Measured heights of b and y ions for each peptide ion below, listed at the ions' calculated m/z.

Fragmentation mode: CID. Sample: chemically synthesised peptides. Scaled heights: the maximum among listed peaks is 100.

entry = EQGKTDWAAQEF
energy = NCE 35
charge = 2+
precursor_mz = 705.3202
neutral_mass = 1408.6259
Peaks
258.11   33 [b2]
295.13   51 [y2]
315.13   2 [b3]
330.15   8 [b6(2+)]
423.19   57 [y3]
443.22   7 [b4]
458.71   7 [b8(2+)]
494.22   62 [y4]
544.27   7 [b5]
548.26   18 [y9(2+)]
558.26   30 [b10(2+)]
565.26   90 [y5]
576.77   15 [y10(2+)]
622.78   100 [b11(2+)]
640.80   74 [y11(2+)]
659.30   41 [b6]
751.34   49 [y6]
845.38   54 [b7]
866.37   15 [y7]
916.42   43 [b8]
967.42   25 [y8]
987.45   66 [b9]
1095.51   7 [y9]
1115.51   67 [b10]
1152.53   43 [y10]
1244.55   3 [b11]

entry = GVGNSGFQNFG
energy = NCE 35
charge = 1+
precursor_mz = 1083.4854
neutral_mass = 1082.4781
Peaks
337.15   2 [y3]
465.21   10 [y4]
612.28   12 [y5]
619.28   8 [b7]
669.30   8 [y6]
747.34   20 [b8]
756.33   25 [y7]
861.38   45 [b9]
870.37   10 [y8]
927.40   98 [y9]
1008.45   100 [b10]
1026.46   10 [y10]

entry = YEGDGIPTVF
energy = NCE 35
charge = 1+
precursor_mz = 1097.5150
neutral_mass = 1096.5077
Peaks
350.13   1 [b3]
366.20   2 [y3]
463.26   100 [y4]
465.16   2 [b4]
576.34   1 [y5]
633.36   2 [y6]
635.27   17 [b6]
805.41   7 [y8]
833.37   8 [b8]
932.44   47 [b9]

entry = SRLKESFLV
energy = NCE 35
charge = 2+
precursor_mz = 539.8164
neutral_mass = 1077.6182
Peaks
231.17   19 [y2]
244.14   15 [b2]
307.68   4 [b5(2+)]
351.20   9 [b6(2+)]
357.22   11 [b3]
378.24   6 [y3]
418.25   2 [y7(2+)]
424.73   19 [b7(2+)]
465.27   6 [y4]
481.28   100 [b8(2+)]
485.32   51 [b4]
496.30   4 [y8(2+)]
614.36   53 [b5]
701.39   34 [b6]
835.49   6 [y7]
848.46   40 [b7]
961.55   8 [b8]

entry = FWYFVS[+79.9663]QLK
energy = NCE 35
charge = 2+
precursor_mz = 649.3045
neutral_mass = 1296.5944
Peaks
260.20   1 [y2]
334.15   46 [b2]
388.26   7 [y3]
482.73   2 [y7(2+)]
497.22   16 [b3]
555.25   100 [y4]
743.36   7 [b5]
801.39   22 [y6]
964.45   71 [y7]
1150.53   2 [y8]
1151.50   5 [b8]

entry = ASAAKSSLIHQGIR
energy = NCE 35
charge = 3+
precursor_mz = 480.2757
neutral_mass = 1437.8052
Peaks
159.08   6 [b2]
173.12   7 [y3(2+)]
175.12   13 [y1]
215.13   3 [b5(2+)]
230.11   9 [b3]
237.15   1 [y4(2+)]
258.64   4 [b6(2+)]
288.20   48 [y2]
301.15   13 [b4]
302.16   3 [b7(2+)]
305.67   93 [y5(2+)]
345.22   54 [y3]
362.22   24 [y6(2+)]
415.24   15 [b9(2+)]
418.76   13 [y7(2+)]
429.25   13 [b5]
462.27   87 [y8(2+)]
473.28   96 [y4]
483.77   6 [b10(2+)]
505.79   70 [y9(2+)]
516.28   10 [b6]
547.80   31 [b11(2+)]
569.84   67 [y10(2+)]
576.31   24 [b12(2+)]
603.31   30 [b7]
605.36   73 [y11(2+)]
610.34   88 [y5]
632.85   16 [b13(2+)]
640.88   100 [y12(2+)]
684.39   33 [y13(2+)]
716.39   37 [b8]
723.43   13 [y6]
829.48   36 [b9]
836.51   3 [y7]
923.54   4 [y8]
966.54   1 [b10]
1010.57   7 [y9]

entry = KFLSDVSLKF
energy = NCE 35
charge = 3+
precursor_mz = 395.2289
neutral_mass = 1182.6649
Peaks
166.09   20 [y1]
238.65   1 [b4(2+)]
247.65   23 [y4(2+)]
276.17   1 [b2]
294.18   5 [y2]
296.16   3 [b5(2+)]
297.19   8 [y5(2+)]
345.69   52 [b6(2+)]
354.70   6 [y6(2+)]
389.25   57 [b3]
407.27   19 [y3]
445.75   1 [b8(2+)]
454.76   2 [y8(2+)]
476.29   3 [b4]
494.30   100 [y4]
509.80   17 [b9(2+)]
591.31   43 [b5]
593.37   5 [y5]
690.38   15 [b6]
890.50   2 [b8]

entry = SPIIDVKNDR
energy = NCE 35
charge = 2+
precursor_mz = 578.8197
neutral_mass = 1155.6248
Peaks
175.12   10 [y1]
185.09   5 [b2]
290.15   2 [y2]
298.18   32 [b3]
316.18   3 [y5(2+)]
373.69   3 [y6(2+)]
404.19   23 [y3]
411.26   14 [b4]
430.24   12 [y7(2+)]
486.78   50 [y8(2+)]
491.76   1 [b9(2+)]
526.29   27 [b5]
532.28   32 [y4]
535.30   34 [y9(2+)]
625.36   15 [b6]
631.35   48 [y5]
746.38   100 [y6]
753.45   3 [b7]
859.46   72 [y7]
867.49   2 [b8]
972.55   21 [y8]
982.52   28 [b9]